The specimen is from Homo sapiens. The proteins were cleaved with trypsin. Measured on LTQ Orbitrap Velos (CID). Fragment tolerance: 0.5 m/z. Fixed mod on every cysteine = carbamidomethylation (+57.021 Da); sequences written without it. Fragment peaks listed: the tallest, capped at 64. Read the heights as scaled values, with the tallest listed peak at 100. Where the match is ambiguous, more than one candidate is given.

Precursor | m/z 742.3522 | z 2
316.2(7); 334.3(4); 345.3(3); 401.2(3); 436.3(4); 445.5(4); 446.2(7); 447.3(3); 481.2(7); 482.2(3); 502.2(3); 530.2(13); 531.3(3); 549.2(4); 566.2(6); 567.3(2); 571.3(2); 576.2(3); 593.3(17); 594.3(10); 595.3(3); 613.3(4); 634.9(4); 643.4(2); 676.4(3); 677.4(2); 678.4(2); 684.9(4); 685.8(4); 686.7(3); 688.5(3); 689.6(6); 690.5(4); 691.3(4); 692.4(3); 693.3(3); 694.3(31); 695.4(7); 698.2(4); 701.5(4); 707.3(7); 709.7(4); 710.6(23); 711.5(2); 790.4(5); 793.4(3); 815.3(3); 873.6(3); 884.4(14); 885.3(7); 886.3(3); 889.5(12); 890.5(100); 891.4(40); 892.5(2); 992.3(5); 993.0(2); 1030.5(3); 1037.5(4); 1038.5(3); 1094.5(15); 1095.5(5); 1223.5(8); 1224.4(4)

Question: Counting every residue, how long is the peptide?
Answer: 12 residues long.

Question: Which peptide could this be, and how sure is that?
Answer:
1) IFEGM[Oxidation]PVTFTCR[Label:13C(6)15N(4)] [0.99]

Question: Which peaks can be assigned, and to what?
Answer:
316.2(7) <?>; 334.3(4) <?>; 345.3(3) <?>; 401.2(3) <?>; 436.3(4) <?>; 445.5(4) <?>; 446.2(7) <y3>; 447.3(3) <b4>; 481.2(7) <?>; 482.2(3) <?>; 502.2(3) <?>; 530.2(13) <?>; 531.3(3) <?>; 549.2(4) <?>; 566.2(6) <a5>; 567.3(2) <?>; 571.3(2) <?>; 576.2(3) <?>; 593.3(17) <y4>; 594.3(10) <b5>; 595.3(3) <b5 M+1>; 613.3(4) <?>; 634.9(4) <?>; 643.4(2) <?>; 676.4(3) <?>; 677.4(2) <?>; 678.4(2) <?>; 684.9(4) <?>; 685.8(4) <y11++>; 686.7(3) <?>; 688.5(3) <?>; 689.6(6) <?>; 690.5(4) <?>; 691.3(4) <?>; 692.4(3) <?>; 693.3(3) <?>; 694.3(31) <y5>; 695.4(7) <y5 M+1>; 698.2(4) <?>; 701.5(4) <?>; 707.3(7) <?>; 709.7(4) <?>; 710.6(23) <?>; 711.5(2) <?>; 790.4(5) <b7>; 793.4(3) <y6>; 815.3(3) <?>; 873.6(3) <?>; 884.4(14) <?>; 885.3(7) <?>; 886.3(3) <?>; 889.5(12) <?>; 890.5(100) <y7>; 891.4(40) <?>; 892.5(2) <?>; 992.3(5) <?>; 993.0(2) <?>; 1030.5(3) <?>; 1037.5(4) <y8>; 1038.5(3) <?>; 1094.5(15) <y9>; 1095.5(5) <y9 M+1>; 1223.5(8) <y10>; 1224.4(4) <y10 M+1>

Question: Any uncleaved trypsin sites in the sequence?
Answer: None present.

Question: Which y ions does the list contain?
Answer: y3, y4, y5, y6, y7, y8, y9, y10 and y11.

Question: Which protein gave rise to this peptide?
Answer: Palladin (PALLD, Q8WX93), residues 1012 to 1023.

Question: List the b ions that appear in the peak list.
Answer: b4, b5 and b7.